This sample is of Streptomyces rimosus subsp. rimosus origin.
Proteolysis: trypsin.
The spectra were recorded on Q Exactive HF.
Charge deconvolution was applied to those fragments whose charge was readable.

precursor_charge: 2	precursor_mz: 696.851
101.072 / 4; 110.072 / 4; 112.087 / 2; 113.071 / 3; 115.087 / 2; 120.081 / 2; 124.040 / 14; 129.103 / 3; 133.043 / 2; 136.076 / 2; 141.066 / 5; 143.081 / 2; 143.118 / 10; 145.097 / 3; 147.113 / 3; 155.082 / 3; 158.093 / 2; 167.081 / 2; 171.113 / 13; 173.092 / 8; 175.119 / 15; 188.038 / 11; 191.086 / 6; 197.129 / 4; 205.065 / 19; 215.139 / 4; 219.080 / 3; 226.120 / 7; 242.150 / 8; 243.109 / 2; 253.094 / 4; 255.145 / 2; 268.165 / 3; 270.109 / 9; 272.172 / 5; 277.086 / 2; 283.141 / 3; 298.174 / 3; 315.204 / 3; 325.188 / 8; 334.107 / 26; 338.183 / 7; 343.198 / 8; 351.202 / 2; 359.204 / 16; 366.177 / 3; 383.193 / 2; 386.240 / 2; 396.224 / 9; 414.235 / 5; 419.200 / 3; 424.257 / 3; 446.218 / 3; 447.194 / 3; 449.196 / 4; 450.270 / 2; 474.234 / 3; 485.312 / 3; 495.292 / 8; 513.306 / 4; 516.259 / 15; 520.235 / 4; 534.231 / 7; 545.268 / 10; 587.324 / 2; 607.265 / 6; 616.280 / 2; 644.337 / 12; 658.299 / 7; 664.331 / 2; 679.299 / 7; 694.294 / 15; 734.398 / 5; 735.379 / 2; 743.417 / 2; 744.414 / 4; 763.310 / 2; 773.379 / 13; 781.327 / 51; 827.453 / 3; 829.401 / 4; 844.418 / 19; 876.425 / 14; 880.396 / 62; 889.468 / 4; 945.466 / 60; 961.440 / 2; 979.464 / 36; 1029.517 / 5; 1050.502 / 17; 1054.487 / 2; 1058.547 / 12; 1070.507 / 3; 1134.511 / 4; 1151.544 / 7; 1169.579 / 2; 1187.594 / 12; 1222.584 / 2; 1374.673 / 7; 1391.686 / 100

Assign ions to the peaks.
112.087	immonium R-NH3
133.043	immonium C(cam)
143.118	a2
158.093	y1-NH3
171.113	b2
175.119	y1
242.150	b3
315.204	a4
325.188	b4-H2O
343.198	b4
386.240	a5
396.224	b5-H2O
414.235	b5
449.196	y3
485.312	a6
495.292	b6-H2O
513.306	b6
520.235	y4
607.265	y5
694.294	y6
763.310	y7-H2O
781.327	y7
880.396	y8
979.464	y9
1050.502	y10
1058.547	b12
1151.544	y11
1222.584	y12

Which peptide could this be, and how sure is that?
GLATAVVSSSANC(cam)R
Confidence: confident

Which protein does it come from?
Beta-phosphoglucomutase (SRIMR7_21565, A0ABY3Z439), residues 136 to 149.